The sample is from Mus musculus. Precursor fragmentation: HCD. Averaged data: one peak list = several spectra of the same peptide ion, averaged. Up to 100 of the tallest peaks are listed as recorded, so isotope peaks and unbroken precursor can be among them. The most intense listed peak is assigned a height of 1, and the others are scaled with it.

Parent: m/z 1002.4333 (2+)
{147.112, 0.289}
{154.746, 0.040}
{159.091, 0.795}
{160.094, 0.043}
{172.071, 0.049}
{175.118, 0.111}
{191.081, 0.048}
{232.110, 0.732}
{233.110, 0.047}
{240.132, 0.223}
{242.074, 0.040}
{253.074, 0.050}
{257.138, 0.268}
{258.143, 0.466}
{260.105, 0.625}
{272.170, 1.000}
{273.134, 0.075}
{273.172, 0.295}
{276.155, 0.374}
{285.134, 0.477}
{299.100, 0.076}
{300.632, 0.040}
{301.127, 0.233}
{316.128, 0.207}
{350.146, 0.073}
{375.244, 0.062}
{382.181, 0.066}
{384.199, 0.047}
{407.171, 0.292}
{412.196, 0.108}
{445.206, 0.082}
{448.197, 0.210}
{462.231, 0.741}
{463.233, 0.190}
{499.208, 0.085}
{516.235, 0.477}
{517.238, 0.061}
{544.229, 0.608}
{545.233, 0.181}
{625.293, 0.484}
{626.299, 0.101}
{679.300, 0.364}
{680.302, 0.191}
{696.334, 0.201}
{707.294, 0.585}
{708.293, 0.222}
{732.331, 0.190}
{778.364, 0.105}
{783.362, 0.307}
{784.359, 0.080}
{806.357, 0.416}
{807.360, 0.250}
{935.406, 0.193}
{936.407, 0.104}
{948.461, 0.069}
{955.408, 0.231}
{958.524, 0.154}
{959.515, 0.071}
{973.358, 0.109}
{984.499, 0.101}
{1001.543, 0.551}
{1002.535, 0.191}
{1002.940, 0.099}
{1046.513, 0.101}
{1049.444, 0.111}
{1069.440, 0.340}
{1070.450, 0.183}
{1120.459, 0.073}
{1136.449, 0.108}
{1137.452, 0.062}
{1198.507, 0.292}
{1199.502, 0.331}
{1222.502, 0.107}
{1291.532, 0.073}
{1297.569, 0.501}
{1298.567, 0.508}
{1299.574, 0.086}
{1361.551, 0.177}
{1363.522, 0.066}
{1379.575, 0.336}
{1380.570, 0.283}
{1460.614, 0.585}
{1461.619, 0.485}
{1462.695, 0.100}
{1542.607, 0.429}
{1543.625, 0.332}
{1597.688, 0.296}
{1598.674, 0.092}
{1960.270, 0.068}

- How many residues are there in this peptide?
  The peptide has 16 residues.

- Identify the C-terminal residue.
  Lysine, i.e. K.

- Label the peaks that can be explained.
  y1 +K (147.112), y2 +E (276.155), y3 +W (462.231), y4 +Y (625.293), y5 +A (696.334), y6 +S (783.362), y8 +GD (955.408), y9 +N (1069.440), y10 +E (1198.507), y11 +V (1297.569), y12 +Y (1460.614), y13 +H (1597.688), b2 +C[Carbamidomethyl]V (260.105), b3 +F (407.171), b4 +H (544.229), b5 +Y (707.294), b6 +V (806.357), b7 +E (935.406), b8 +N (1049.444), b12 (1379.575), b13 +Y (1542.607), y2-H2O (258.143), y3-NH3 (445.206), y5-NH3 (679.300), b12-H2O (1361.551), a2 (232.110), a4 (516.235), a6 (778.364), internal NG (172.071), internal FH-CO (257.138), internal HY-CO (273.134), internal FH (285.134), internal HY (301.127), internal WE (316.128), internal YW (350.146), internal VFH (384.199), internal FHY (448.197), imm. W (159.091), imm. W isotope (160.094), a2 isotope (233.110), y3 isotope (463.233), a4 isotope (517.238), b4 isotope (545.233), y4 isotope (626.299), y5-NH3 isotope (680.302), b5 isotope (708.293), y6 isotope (784.359), b6 isotope (807.360), b7 isotope (936.407), y9 isotope (1070.450), y10 isotope (1199.502), y11 isotope (1298.567), y11 2nd isotope (1299.574), b12 isotope (1380.570), y12 isotope (1461.619), b13 isotope (1543.625), y13 isotope (1598.674)

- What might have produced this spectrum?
    C[Carbamidomethyl]VFHYVENGDSAYWEK: firm, 99%